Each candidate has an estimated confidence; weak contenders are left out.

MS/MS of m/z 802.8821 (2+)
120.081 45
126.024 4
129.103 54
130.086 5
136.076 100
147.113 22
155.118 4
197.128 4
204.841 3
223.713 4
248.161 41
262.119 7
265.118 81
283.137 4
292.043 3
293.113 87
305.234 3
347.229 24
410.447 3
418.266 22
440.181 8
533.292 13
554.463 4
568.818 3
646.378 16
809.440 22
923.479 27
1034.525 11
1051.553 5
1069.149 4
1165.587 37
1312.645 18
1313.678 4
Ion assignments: 147.113 is y1 | 248.161 is y2 | 347.229 is y3 | 418.266 is y4 | 533.292 is y5 | 646.378 is y6 | 809.440 is y7 | 923.479 is y8 | 1051.553 is y9 | 1165.587 is y10 | 1312.645 is y11 | 293.113 is b2 | 440.181 is b3 | 129.103 is y1-H2O | 130.086 is y1-NH3 | 1034.525 is y9-NH3 | 265.118 is a2 | 262.119 is internal FN | 120.081 is immonium F | 136.076 is immonium Y
Candidate sequences:
- YEFNQNYLDAVTK, 99%
Modified residues: none | Molecular formula: C73H105N17O24 | Monoisotopic mass: 1603.7518 Da | Intensity explained: 93% | Bonds covered: 11 of 12 | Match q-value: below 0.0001 | Source protein: CTP synthase (pyrG, A0A060HNG8) | Taxon: Nitrososphaera viennensis | Observed mass: 1603.750 Da

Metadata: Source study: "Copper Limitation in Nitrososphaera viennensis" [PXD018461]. Sample species: Nitrososphaera viennensis EN76. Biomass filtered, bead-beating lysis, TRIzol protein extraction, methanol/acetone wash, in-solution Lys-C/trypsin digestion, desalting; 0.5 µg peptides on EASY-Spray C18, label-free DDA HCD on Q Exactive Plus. Digestion: trypsin. For these measurements the instrument was Q Exactive Plus. Fragment m/z values are singly charged equivalents where a charge could be assigned, and as recorded otherwise.